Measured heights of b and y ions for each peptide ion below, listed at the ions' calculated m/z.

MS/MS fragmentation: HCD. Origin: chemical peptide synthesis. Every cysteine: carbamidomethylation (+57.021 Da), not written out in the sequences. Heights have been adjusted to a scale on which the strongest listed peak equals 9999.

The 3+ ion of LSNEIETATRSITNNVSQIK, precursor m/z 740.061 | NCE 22
201.123; 1538 b2
444.209; 1922 b4
475.287; 769 y4
557.293; 769 b5
558.288; 1153 b10^2
601.804; 1153 b11^2
658.346; 1153 b12^2
680.881; 769 y12^2
716.399; 1538 y13^2
766.923; 2693 y14^2
831.444; 9999 y15^2
887.987; 7309 y16^2
903.489; 2307 y8
952.508; 2693 y17^2
1009.529; 5385 y18^2
1053.045; 2693 y19^2

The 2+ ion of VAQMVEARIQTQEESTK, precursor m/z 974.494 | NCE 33
147.113; 3999 y1
171.113; 1999 b2
248.160; 5000 y2
299.171; 9999 b3
335.193; 8998 y3
430.212; 3000 b4
464.235; 5000 y4
529.280; 1999 b5
593.278; 3999 y5
658.323; 1000 b6
721.336; 1999 y6
822.384; 3000 y7
825.412; 1999 y14^2
885.461; 3000 b8
889.441; 3999 y15^2
924.960; 3000 y16^2
950.443; 1999 y8
998.545; 1999 b9
1063.527; 1999 y9
1126.604; 5000 b10
1219.628; 1000 y10
1227.651; 3000 b11
1290.665; 1999 y11
1355.710; 3000 b12
1419.707; 3000 y12
1484.753; 3000 b13
1518.776; 1999 y13
1613.795; 1999 b14

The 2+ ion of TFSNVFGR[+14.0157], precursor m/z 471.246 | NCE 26
189.135; 200 y1
246.156; 600 y2
249.123; 2099 b2
336.155; 300 b3
393.224; 2600 y3
420.722; 200 y7^2
450.198; 100 b4
492.293; 1000 y4
549.267; 200 b5
606.336; 1500 y5
693.368; 9999 y6
840.436; 300 y7

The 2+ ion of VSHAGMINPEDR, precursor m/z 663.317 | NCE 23
175.119; 700 y1
187.108; 200 b2
290.146; 700 y2
324.167; 2500 b3
395.204; 3300 b4
452.225; 600 b5
516.241; 1200 y4
570.267; 9999 y10^2
583.266; 1100 b6
613.783; 2900 y11^2
630.284; 1999 y5
696.350; 1400 b7
743.368; 1899 y6
810.393; 1000 b8
874.409; 800 y7
931.430; 5297 y8
1002.467; 3501 y9
1036.488; 500 b10
1151.515; 400 b11

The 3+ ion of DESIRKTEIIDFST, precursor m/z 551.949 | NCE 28
120.066; 9999 y1
207.098; 2424 y2
245.077; 2121 b2
332.109; 909 b3
415.722; 303 b7^2
480.243; 606 b8^2
536.785; 1515 b9^2
593.327; 1817 b10^2
601.294; 606 b5
650.841; 9091 b11^2
724.375; 4243 b12^2
729.389; 303 b6
767.891; 1817 b13^2
959.479; 303 b8
1072.563; 303 b9

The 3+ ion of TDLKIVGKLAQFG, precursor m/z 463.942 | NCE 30
217.082; 6201 b2
223.108; 9999 y2
330.166; 2300 b3
335.710; 200 b6^2
351.166; 300 y3
410.240; 800 y8^2
428.269; 300 b8^2
458.261; 1899 b4
484.811; 500 b9^2
520.329; 1000 b10^2
530.829; 600 y10^2
571.345; 5698 b5
584.358; 1400 b11^2
587.371; 500 y11^2
644.885; 600 y12^2
663.382; 200 y6
670.413; 3100 b6
720.404; 1999 y7
727.435; 1200 b7
819.472; 1000 y8
855.530; 400 b8
932.556; 600 y9

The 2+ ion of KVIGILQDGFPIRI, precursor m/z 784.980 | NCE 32
132.102; 484 y1
228.171; 2419 b2
288.203; 1290 y2
341.255; 3547 b3
398.276; 1612 b4
498.340; 5322 y4
511.360; 3870 b5
529.803; 323 y9^2
624.444; 1773 b6
645.408; 645 y5
671.398; 1129 y12^2
702.430; 9999 y6
752.503; 484 b7
817.457; 3870 y7
867.530; 1290 b8
924.551; 484 b9
945.515; 6932 y8
1058.599; 8865 y9
1071.620; 967 b10
1171.683; 1935 y10
1228.705; 9676 y11
1341.789; 6610 y12
1440.857; 1290 y13